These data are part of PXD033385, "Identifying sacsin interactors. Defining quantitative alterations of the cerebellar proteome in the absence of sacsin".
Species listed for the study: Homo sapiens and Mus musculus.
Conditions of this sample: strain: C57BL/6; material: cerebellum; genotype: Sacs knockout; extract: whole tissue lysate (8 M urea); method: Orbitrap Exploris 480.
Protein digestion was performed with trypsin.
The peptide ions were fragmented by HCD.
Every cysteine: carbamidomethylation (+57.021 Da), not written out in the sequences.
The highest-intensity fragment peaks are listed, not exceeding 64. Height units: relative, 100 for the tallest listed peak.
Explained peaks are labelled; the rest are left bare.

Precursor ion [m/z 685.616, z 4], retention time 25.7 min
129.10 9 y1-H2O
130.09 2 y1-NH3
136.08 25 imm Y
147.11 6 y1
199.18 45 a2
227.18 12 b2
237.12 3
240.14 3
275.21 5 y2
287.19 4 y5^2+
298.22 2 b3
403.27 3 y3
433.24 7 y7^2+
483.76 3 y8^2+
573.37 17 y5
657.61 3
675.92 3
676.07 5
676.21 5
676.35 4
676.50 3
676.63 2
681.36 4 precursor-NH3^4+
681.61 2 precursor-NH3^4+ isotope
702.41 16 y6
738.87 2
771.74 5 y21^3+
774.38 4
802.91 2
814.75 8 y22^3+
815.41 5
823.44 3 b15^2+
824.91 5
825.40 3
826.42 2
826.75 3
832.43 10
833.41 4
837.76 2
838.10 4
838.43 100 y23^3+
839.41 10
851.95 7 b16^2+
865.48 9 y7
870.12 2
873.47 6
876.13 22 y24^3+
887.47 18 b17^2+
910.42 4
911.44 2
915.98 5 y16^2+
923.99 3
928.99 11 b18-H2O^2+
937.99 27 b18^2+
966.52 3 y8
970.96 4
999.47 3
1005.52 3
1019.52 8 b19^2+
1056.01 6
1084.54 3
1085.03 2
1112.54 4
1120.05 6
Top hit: LIAEGTAPRRPQPEEGATYEGIQKK
Conf.: 0.99
Could also be: none
Modifications: none
Chemical formula: C119H195N35O39
Intensity explained: 74%
Backbone bonds with an ion: 14 of 24
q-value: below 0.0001
Species: Mus musculus